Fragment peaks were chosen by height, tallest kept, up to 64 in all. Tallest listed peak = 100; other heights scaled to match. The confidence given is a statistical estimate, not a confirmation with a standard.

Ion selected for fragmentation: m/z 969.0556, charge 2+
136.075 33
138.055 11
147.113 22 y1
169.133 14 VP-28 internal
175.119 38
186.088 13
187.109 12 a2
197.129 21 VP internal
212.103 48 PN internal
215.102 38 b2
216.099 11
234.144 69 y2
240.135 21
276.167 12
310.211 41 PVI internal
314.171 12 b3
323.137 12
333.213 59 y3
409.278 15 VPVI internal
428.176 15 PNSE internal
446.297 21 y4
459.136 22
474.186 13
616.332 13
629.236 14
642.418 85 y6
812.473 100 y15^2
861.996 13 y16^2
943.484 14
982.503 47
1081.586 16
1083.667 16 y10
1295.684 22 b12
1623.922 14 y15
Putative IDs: {"VDVPNSEIKDVVPVIVSK": "very high, 99%"}
Elemental formula: C87H149N21O28; Calculated monoisotopic mass: 1936.0881 Da; Backbone bonds with an ion: 8 of 17; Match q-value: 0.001; Organism: Dreissena polymorpha; Measured neutral mass: 1936.097 Da; Order not fixed by the main ion series: V1-D2, P4-I8, K9-V12, P13-V14

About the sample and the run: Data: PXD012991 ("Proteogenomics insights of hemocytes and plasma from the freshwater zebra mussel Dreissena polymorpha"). The sample was taken from Dreissena polymorpha. Digestion enzyme: trypsin. Analysis was carried out on Q Exactive.